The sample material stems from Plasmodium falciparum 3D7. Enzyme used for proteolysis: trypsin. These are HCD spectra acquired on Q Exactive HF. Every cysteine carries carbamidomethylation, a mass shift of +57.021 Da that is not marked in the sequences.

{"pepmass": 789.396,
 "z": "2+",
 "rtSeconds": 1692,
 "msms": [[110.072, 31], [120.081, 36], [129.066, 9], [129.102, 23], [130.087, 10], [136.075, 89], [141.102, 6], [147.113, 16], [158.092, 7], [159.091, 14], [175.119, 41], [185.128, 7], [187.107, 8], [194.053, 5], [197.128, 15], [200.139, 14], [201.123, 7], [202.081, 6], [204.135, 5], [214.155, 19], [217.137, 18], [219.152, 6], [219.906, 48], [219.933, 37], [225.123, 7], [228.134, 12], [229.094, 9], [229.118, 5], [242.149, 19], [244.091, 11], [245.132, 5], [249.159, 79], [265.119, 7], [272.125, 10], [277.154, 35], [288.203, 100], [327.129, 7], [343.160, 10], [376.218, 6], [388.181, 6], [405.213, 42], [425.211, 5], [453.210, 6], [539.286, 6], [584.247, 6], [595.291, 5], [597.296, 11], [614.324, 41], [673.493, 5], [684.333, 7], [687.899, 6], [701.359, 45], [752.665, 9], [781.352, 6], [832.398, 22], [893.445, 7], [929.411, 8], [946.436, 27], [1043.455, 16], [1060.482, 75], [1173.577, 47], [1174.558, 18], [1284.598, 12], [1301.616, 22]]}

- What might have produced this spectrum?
  YIQINNMSPNDLR (confidence 90%)

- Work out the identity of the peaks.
  175.12 [y1 +R] | 288.20 [y2 +L] | 614.32 [y5 +PND] | 701.36 [y6 +S] | 832.40 [y7 +M] | 946.44 [y8 +N] | 1060.48 [y9 +N] | 1173.58 [y10 +I] | 1301.62 [y11 +Q] | 277.15 [b2 +YI] | 405.21 [b3 +Q] | 158.09 [y1-NH3] | 597.30 [y5-NH3] | 684.33 [y6-NH3] | 929.41 [y8-NH3] | 1043.46 [y9-NH3] | 1284.60 [y11-NH3] | 388.18 [b3-NH3] | 249.16 [a2] | 200.14 [internal IN-CO] | 201.12 [internal DL-CO] | 214.16 [internal IQ-CO] | 228.13 [internal IN] | 229.09 [internal NN] | 229.12 [internal DL] | 242.15 [internal IQ] | 327.13 [internal PND] | 343.16 [internal NDL] | 136.08 [immonium Y]